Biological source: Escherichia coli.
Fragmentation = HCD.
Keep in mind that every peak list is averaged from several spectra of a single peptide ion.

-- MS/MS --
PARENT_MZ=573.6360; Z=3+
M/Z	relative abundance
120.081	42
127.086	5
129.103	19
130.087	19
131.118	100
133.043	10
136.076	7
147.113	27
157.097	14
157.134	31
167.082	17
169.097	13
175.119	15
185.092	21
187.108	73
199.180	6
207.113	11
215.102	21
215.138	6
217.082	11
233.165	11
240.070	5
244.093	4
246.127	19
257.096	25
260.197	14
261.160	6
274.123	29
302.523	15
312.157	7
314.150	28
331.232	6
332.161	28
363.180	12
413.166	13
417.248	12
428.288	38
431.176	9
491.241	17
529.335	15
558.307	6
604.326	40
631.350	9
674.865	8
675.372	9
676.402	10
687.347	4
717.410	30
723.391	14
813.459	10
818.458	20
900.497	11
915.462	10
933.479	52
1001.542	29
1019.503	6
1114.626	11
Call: LC(+57.02)PSFITSHFTPALK
How sure: high
Modified residues: carbamidomethylation on C2 | Monoisotopic mass: 1717.8862 Da | Explained intensity: 38%
Fragment annotation: imm. F = 120.081, y1-H2O = 129.103, y1-NH3 = 130.087, imm. C(cam) = 133.043, y1 = 147.113, a2 = 246.127, y2 = 260.197, b2 = 274.123, internal PSF-H2O = 314.150, y3 = 331.232, internal PSF = 332.161, y4 = 428.288, y5 = 529.335, y11²⁺ = 631.350, y12²⁺ = 674.865, y12²⁺ isotope = 675.372, y6 = 676.402, y13²⁺ = 723.391, y7 = 813.459, y8 = 900.497, y9 = 1001.542, y10 = 1114.626